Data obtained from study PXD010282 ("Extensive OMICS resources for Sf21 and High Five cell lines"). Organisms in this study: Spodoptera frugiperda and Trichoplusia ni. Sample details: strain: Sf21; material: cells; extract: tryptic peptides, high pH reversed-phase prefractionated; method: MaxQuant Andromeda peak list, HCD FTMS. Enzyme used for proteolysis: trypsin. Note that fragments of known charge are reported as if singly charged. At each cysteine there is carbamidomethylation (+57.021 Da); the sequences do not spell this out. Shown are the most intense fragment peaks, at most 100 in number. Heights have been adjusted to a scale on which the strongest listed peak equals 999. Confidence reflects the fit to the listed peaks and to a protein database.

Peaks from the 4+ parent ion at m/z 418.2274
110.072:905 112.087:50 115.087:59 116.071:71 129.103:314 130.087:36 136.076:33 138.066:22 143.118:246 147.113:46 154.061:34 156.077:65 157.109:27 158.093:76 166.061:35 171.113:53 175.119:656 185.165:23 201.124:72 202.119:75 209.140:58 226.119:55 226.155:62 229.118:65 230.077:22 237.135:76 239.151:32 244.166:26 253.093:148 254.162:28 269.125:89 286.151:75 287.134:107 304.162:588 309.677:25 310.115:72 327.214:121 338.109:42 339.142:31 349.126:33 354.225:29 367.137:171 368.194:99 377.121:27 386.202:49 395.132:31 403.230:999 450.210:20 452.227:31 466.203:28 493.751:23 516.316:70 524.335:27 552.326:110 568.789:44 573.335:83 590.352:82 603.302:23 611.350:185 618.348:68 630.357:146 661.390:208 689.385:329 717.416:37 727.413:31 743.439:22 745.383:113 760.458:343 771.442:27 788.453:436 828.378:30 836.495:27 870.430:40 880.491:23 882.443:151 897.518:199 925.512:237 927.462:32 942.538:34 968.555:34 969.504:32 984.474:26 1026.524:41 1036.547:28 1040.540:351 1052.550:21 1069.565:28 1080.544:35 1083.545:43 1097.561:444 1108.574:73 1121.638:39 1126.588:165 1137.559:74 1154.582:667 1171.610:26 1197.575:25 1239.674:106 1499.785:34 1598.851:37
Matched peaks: 175.119 y1 +R; 304.162 y2 +E; 403.230 y3 +V; 202.119 y3 2+; 516.316 y4 +I; 573.335 y5 +G; 630.357 y6 +G; 745.383 y7 +D; 882.443 y8 +H; 1499.785 y13; 1598.851 y14 +V; 171.113 b2 +AV; 327.214 b3 +R; 552.326 b5 +PQ; 689.385 b6 +H; 788.453 b7 +V; 925.512 b8 +H; 1040.540 b9 +D; 1097.561 b10 +G; 1154.582 b11 +G; 157.109 y1-H2O; 158.093 y1-NH3; 286.151 y2-H2O; 287.134 y2-NH3; 386.202 y3-NH3; 1080.544 b10-NH3; 1137.559 b11-NH3; 568.789 b11-H2O 2+; 143.118 a2; 661.390 a6; 760.458 a7; 897.518 a8; 1069.565 a10; 1126.588 a11; 201.124 internal VE-CO; 209.140 internal HV-CO; 226.119 internal PQ; 229.118 internal VE; 230.077 internal DGG; 237.135 internal HV; 253.093 internal HD; 254.162 internal RP; 310.115 internal HDG; 367.137 internal HDGG; 110.072 imm H; 112.087 imm R-NH3
Proposed peptides:
1. AVRPQHVHDGGIVER, high
Modifications: none | Molecular formula: C71H116N26O21 | Monoisotopic mass: 1668.8808 Da | Precursor mass error: -0.2 ppm | Share of listed intensity explained: 78% | Neutral mass: 1668.880 Da | Stretches of unproven order: P4-Q5